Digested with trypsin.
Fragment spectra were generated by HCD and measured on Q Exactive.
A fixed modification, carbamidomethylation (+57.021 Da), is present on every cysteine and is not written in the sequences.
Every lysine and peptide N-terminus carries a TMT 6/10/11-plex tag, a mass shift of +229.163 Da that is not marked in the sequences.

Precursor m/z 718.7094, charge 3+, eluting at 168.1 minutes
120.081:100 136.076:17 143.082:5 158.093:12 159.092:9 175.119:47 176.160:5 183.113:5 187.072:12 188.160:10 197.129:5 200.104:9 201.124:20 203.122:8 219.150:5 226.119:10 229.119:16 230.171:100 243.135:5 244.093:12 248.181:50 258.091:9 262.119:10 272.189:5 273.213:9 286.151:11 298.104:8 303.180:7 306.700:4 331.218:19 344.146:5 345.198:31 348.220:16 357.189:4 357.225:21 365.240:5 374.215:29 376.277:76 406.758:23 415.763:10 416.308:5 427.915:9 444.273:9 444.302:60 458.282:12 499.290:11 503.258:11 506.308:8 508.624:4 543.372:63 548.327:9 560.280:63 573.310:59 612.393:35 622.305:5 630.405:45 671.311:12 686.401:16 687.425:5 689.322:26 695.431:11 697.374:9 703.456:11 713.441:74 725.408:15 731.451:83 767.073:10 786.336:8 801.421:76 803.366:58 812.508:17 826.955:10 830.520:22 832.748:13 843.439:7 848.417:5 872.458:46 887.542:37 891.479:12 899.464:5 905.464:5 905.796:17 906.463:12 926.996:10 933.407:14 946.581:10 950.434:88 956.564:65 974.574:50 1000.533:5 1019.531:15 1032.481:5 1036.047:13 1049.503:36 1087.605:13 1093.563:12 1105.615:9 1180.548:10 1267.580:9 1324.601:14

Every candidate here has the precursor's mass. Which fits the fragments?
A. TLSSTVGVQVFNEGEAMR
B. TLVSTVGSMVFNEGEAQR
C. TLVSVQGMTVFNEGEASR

B.

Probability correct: 99%
Explained peaks: 120.081 -> imm F; 158.093 -> y1-NH3; 175.119 -> y1; 183.113 -> int. TV-H2O; 187.072 -> int. EG; 200.104 -> int. AQ; 201.124 -> int. TV; 230.171 -> tag ion; 244.093 -> int. NE; 262.119 -> int. FN; 286.151 -> y2-NH3; 303.180 -> y2; 331.218 -> b1; 357.189 -> y3-NH3; 374.215 -> y3; 416.308 -> a2; 444.302 -> b2; 503.258 -> y4; 543.372 -> b3; 560.280 -> y5; 612.393 -> b4-H2O; 630.405 -> b4; 671.311 -> y6-H2O; 689.322 -> y6; 703.456 -> a5; 713.441 -> b5-H2O; 731.451 -> b5; 786.336 -> y7-NH3; 803.366 -> y7; 812.508 -> b6-H2O; 830.520 -> b6; 887.542 -> b7; 933.407 -> y8-NH3; 946.581 -> a8; 950.434 -> y8; 956.564 -> b8-H2O; 974.574 -> b8; 1032.481 -> y9-NH3; 1049.503 -> y9; 1087.605 -> b9-H2O; 1105.615 -> b9; 1180.548 -> y10; 1267.580 -> y11; 1324.601 -> y12